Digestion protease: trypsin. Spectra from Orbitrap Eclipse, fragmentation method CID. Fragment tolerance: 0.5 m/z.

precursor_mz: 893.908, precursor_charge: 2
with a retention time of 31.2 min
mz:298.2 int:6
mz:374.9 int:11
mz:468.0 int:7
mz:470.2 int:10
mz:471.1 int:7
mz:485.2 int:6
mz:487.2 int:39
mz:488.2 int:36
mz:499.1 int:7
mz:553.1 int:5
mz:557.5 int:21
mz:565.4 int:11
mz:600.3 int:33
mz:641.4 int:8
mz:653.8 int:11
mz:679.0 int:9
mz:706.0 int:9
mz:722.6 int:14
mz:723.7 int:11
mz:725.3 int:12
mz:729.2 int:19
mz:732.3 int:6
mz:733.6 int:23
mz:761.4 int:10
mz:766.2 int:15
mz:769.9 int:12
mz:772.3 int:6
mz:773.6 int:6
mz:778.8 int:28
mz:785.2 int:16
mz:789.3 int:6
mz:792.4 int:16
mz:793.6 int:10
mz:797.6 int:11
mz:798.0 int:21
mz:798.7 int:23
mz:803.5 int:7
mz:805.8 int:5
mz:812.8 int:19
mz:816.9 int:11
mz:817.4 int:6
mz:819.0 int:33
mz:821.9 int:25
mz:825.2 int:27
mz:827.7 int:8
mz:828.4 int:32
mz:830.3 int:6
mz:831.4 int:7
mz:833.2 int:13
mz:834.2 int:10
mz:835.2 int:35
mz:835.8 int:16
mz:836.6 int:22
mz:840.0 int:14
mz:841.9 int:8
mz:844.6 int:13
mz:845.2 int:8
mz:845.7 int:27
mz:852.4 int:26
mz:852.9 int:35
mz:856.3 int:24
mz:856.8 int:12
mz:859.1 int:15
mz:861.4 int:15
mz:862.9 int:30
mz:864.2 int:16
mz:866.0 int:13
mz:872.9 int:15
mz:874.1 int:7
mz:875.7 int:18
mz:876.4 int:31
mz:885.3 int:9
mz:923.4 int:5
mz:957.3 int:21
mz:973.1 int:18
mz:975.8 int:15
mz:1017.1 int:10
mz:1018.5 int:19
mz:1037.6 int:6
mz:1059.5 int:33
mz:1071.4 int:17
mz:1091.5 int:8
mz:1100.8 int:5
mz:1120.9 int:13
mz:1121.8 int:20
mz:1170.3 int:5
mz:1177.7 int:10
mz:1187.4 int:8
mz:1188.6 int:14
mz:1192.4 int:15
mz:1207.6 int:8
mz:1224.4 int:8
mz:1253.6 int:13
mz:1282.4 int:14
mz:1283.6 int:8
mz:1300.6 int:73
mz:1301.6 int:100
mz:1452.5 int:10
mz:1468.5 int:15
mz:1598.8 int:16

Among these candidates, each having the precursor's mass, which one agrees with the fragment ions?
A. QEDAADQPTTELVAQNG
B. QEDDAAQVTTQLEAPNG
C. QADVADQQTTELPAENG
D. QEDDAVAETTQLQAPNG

QADVADQQTTELPAENG, option C.

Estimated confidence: confident, 99%
Peaks accounted for:
- b3-NH3, 298.2
- y5-NH3, 470.2
- b5, 485.2
- y5, 487.2
- y6 or b6, 600.3
- y7, 729.2
- a8, 828.4
- y8, 830.3
- b8, 856.3
- b9, 957.3
- y10, 1059.5
- b11 or y11, 1187.4
- b12, 1300.6